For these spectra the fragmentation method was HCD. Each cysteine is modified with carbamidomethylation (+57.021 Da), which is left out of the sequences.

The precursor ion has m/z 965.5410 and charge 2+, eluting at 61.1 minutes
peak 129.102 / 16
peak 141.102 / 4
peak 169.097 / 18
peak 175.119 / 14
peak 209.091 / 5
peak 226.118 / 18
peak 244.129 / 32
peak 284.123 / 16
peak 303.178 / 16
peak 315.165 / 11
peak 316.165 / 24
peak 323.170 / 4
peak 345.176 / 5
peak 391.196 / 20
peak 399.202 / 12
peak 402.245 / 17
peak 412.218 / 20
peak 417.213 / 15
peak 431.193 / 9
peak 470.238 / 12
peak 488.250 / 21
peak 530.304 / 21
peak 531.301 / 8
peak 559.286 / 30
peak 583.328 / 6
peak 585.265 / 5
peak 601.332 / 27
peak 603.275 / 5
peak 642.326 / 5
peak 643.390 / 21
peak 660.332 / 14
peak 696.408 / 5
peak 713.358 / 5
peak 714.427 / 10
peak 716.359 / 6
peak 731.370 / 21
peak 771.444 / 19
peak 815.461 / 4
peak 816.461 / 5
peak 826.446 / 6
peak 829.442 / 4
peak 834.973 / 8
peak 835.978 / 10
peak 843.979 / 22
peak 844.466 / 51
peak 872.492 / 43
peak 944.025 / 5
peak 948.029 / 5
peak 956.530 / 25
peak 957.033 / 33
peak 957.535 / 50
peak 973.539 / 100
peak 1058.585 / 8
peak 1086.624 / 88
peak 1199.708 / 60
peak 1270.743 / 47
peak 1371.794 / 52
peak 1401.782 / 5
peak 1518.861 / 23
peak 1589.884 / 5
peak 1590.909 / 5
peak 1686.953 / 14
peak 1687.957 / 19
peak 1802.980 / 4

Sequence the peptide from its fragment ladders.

With m/z 965.5410 and charge 2+, the precursor has a neutral mass of 1929.067 Da.

From the C-terminus, the y series, with water plus one proton (19.018) as its origin:
y1 175.119: +156.101 = R
y2 303.178: +128.059 = Q
y3 402.245: +99.067 = V
y4 530.304: +128.059 = Q
y5 643.390: +113.086 = L/I
y6 771.444: +128.054 = Q
y7 872.492: +101.048 = T
y8 973.539: +101.047 = T
y9 1086.624: +113.085 = L/I
y10 1199.708: +113.084 = L/I
y11 1270.743: +71.035 = A
y12 1371.794: +101.051 = T
y13 1518.861: +147.067 = F
y14 1589.884: +71.023 = A
y15 1686.953: +97.069 = P
Delta mass, final y ion to intact peptide (MH+): 243.12 = tentatively D + K, or R + S, order unknown

b ions read from the N-terminal end; the starting point is a proton (1.007):
b2 244.129: +243.122 = tentatively D + K, or R + S, order unknown
b4 412.218: +168.089 = tentatively A + P, order unknown
b5 559.286: +147.068 = F
b6 660.332: +101.046 = T
b7 731.370: +71.038 = A
b9 957.535: +226.165 = tentatively L/I + L/I
b10 1058.585: +101.050 = T

What the steps support is [243.122]PAFTALLTTQLQVQR; they leave the rest open. Each L may be isoleucine.

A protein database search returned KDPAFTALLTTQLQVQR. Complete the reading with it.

- KD: calculated 243.122, observed 243.122
The whole peptide comes to 1929.068 Da, against 1929.067 measured.

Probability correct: 0.99
Fragment matches:
  141.102 PA-CO internal
  169.097 PA internal
  175.119 y(1)
  226.118 b(2)-H2O
  244.129 b(2)
  284.123 DPA internal
  303.178 y(2)
  316.165 PAF internal
  323.170 b(3)-H2O
  391.196 AFTA internal
  402.245 y(3)
  412.218 b(4)
  417.213 PAFT internal
  431.193 DPAF internal
  488.250 PAFTA internal
  530.304 y(4)
  559.286 b(5)
  601.332 PAFTAL internal
  642.326 b(6)-H2O
  643.390 y(5)
  660.332 b(6)
  713.358 b(7)-H2O
  731.370 b(7)
  771.444 y(6)
  826.446 b(8)-H2O
  834.973 y(15)-H2O++
  843.979 y(15)++
  872.492 y(7)
  956.530 parent-H2O++
  957.033 parent-NH3++
  957.535 b(9)
  973.539 y(8)
  1058.585 b(10)
  1086.624 y(9)
  1199.708 y(10)
  1270.743 y(11)
  1371.794 y(12)
  1518.861 y(13)
  1589.884 y(14)
  1686.953 y(15)
  1687.957 y(15) isotope